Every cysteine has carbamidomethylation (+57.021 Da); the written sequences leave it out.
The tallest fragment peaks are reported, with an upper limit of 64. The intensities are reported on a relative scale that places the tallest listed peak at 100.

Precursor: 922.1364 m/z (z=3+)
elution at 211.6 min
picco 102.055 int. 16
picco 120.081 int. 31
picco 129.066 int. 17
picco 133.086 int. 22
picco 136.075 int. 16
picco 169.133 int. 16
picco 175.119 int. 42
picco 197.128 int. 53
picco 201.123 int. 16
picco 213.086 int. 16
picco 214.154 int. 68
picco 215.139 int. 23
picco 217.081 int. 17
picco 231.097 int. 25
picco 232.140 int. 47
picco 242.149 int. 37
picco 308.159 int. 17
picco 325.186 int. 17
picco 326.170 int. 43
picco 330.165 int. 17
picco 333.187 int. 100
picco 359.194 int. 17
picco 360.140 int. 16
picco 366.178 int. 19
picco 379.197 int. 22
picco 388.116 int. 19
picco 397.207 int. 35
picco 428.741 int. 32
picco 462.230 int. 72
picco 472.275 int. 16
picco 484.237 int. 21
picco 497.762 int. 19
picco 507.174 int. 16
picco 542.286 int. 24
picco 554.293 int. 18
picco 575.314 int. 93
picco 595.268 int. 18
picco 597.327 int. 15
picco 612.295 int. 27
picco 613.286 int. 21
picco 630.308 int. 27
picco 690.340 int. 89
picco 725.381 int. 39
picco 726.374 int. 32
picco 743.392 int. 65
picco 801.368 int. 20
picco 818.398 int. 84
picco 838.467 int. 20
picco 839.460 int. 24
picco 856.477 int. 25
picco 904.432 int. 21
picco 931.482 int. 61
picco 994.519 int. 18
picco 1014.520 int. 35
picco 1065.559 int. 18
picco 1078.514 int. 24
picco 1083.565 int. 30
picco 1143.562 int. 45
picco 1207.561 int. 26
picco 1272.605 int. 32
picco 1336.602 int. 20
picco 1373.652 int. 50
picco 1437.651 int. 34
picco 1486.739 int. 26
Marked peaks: [(102.06, "imm E"), (175.12, "y1"), (197.13, "int. IT-H2O"), (201.12, "int. LS"), (213.09, "int. TE-H2O"), (214.15, "a2"), (215.14, "int. IT"), (217.08, "int. SE"), (231.10, "int. TE"), (232.14, "y2"), (242.15, "b2"), (325.19, "b3-H2O"), (326.17, "b3-NH3"), (330.17, "int. SEL"), (333.19, "y3"), (359.19, "int. LSSA"), (360.14, "int. TEE"), (397.21, "b4-NH3"), (462.23, "y4"), (484.24, "b5-NH3"), (507.17, "int. TEEM[+15.9949]"), (575.31, "y5"), (612.30, "b6-H2O"), (613.29, "b6-NH3"), (630.31, "b6"), (690.34, "y6"), (725.38, "b7-H2O"), (743.39, "b7"), (801.37, "y7-NH3"), (818.40, "y7"), (838.47, "b8-H2O"), (856.48, "b8"), (931.48, "y8"), (1014.52, "y9-CH4SO"), (1078.51, "y9"), (1083.57, "b11-H2O"), (1143.56, "y10-CH4SO"), (1207.56, "y10"), (1272.61, "y11-CH4SO"), (1336.60, "y11"), (1373.65, "y12-CH4SO"), (1437.65, "y12"), (1486.74, "y13-CH4SO")]
Proposed peptide: QITASELLSSAIITEEM[+15.9949]LQDLETGR, confident, 99%
PTMs: oxidation on M17 | Chemical formula: C116H198N30O45S | Precursor mass error: +0.9 ppm | From protein: Epiplakin (EPPK1, P58107) | Residues: 2180-2204 | Species: Homo sapiens | Neutral mass: 2763.387 Da

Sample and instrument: The sample originates from Homo sapiens. Experimental condition: material: breast tumour tissue (FFPE) spiked with super-SILAC mix. The protease used was trypsin. Ion dissociation was performed by HCD.